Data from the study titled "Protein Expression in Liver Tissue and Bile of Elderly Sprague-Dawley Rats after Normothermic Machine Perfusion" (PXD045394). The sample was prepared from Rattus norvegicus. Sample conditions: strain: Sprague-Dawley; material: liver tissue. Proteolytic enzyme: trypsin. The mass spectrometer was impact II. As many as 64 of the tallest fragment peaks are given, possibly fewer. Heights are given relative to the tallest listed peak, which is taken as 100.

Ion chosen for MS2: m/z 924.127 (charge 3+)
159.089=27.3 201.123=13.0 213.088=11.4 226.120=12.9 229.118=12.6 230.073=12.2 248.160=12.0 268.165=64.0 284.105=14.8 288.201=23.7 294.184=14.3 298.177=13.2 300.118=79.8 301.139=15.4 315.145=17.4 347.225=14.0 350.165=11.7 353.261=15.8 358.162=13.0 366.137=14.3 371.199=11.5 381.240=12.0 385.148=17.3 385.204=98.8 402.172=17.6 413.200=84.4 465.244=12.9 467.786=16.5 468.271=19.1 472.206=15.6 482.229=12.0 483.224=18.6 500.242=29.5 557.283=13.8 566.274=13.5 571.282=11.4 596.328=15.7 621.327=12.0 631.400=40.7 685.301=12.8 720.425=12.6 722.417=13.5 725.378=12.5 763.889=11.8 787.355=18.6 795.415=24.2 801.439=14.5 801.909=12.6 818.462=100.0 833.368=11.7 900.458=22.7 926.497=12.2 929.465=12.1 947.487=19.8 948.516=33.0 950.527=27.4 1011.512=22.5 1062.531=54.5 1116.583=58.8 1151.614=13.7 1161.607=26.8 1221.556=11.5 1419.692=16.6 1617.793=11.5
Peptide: (+42.01)-AADISQWAGPLSLQEVDEPPQHALR, 0.90
Modifications: acetylation on the N-terminus; Calculated mass: 2769.3722 Da; Matched intensity: 48%; Bond coverage: 8 of 24; Species: Rattus norvegicus; Observed mass: 2769.359 Da; Stretches of unproven order: A1-D3, Q6-E15, P19-A23, L24-R25
Fragment assignments: 288.201 y2 +LR, 818.462 y7, 947.487 y8 +E, 1062.531 y9 +D, 1161.607 y10 +V, 300.118 b3 +(+42.01)-AAD, 413.200 b4 +I, 500.242 b5 +S, 801.439 y7-NH3, 465.244 y8-H2O++, 482.229 b5-H2O, 385.204 a4, 226.120 int. AGP, 268.165 int. GPL, 298.177 int. PLS, 315.145 int. WAG, 472.206 int. QEVD, 159.089 imm(W)